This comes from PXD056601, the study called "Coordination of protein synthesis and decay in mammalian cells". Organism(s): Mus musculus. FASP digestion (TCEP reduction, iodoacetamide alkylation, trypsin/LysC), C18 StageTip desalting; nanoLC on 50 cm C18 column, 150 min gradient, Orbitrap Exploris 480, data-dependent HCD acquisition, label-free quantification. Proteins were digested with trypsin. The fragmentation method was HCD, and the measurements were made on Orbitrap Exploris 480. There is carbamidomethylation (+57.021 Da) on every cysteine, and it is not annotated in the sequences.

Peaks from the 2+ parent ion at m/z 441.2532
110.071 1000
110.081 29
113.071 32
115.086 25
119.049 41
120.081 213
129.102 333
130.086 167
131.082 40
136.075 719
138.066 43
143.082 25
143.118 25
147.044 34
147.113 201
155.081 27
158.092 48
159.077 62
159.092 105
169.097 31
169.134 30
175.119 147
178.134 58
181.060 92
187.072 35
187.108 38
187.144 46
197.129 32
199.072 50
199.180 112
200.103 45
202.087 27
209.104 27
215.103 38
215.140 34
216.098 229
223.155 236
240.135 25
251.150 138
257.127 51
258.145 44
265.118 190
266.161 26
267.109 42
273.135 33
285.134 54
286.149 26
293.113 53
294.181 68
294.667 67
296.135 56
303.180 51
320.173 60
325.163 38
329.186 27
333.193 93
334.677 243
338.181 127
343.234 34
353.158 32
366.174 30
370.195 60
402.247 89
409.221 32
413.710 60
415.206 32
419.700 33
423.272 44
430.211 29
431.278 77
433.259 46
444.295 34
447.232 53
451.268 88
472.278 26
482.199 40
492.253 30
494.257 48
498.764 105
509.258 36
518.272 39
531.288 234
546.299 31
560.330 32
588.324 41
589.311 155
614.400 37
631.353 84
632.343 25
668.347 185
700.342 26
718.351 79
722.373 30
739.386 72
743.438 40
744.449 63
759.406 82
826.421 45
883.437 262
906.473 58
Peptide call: HISIHFK
How sure: 0.99
Could also be: none close
Chemical formula: C42H64N12O9
Calculated monoisotopic mass: 880.4919 Da
Precursor mass error: -0.1 ppm
Explained intensity: 35%
Bonds covered: 6 of 6
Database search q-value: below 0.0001
Species: Mus musculus
Precursor neutral mass: 880.492 Da
Peak assignments:
ion	m/z
immonium H	110.071
immonium F	120.081
y1-H2O	129.102
y1-NH3	130.086
y1	147.113
a2	223.155
b2	251.150
y2	294.181
b5²⁺	294.667
b3-H2O	320.173
b3	338.181
a4	423.272
b4-H2O	433.259
b4	451.268
a5	560.330
b5	588.324
y5	631.353
y6	744.449
Likely interfering peptide: YEAANWK (2+, m/z 441.21): b2 293.113, y2 333.193, y3 447.232, y4 518.272, y5 589.311, y6 718.351